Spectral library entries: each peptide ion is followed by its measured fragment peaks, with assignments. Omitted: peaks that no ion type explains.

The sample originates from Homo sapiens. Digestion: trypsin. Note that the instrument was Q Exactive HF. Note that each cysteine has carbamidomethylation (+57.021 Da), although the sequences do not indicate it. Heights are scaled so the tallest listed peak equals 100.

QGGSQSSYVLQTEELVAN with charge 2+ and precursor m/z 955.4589
1) 187.072 | 29% (y2-17)
2) 204.100 | 31% (y2)
3) 303.166 | 15% (y3)
4) 312.130 | 13% (b4-18)
5) 313.109 | 12% (b4-17)
6) 325.187 | 29% (LQT-18 internal)
7) 330.139 | 16% (b4)
8) 342.128 | 26% (TEE-18 internal)
9) 343.198 | 16% (LQT internal)
10) 360.138 | 100% (TEE internal)
11) 372.176 | 17% (EEL internal)
12) 437.204 | 15% (SSYV internal)
13) 440.182 | 14% (b5-18)
14) 441.172 | 25% (b5-17)
15) 458.193 | 18% (b5)
16) 528.201 | 28% (b6-17)
17) 777.326 | 22% (b8-18)
18) 778.304 | 13% (b8-17)
19) 795.311 | 28% (b8)
20) 876.375 | 41% (b9-18)
21) 877.376 | 43% (b9-17)
22) 894.390 | 76% (b9)
23) 989.461 | 21% (b10-18)
24) 1007.480 | 46% (b10)
25) 1117.508 | 14% (b11-18)
26) 1135.541 | 33% (b11)
27) 1218.551 | 12% (b12-18)
28) 1219.556 | 13% (b12-17)
29) 1494.666 | 16% (b14)
30) 1495.659 | 16% (b14 iso1)
Match probability: 99%